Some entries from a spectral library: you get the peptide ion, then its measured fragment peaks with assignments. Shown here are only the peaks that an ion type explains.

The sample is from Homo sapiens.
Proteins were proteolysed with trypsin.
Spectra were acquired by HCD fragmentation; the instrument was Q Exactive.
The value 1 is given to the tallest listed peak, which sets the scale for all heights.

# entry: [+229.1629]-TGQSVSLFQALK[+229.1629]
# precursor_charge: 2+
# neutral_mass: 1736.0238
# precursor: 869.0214
Peak m/z,abundance,assignment
120.081,0.17,F immonium
230.171,1.00,whole tag
303.224,0.07,a1
331.218,0.13,b1
376.277,0.59,y1
388.240,0.06,b2
488.302,0.07,a3
489.362,0.19,y2
516.299,0.12,b3
560.401,0.14,y3
603.332,0.18,b4
674.405,0.08,a5
688.461,0.07,y4
702.401,0.14,b5
789.432,0.21,b6
835.525,0.11,y5
860.508,0.09,parent-17^2
884.505,0.08,b7-18
902.519,0.15,b7
1035.645,0.14,y7
1049.589,0.12,b8
1177.643,0.12,b9
1248.680,0.10,b10
$$$$
Estimated probability: 99%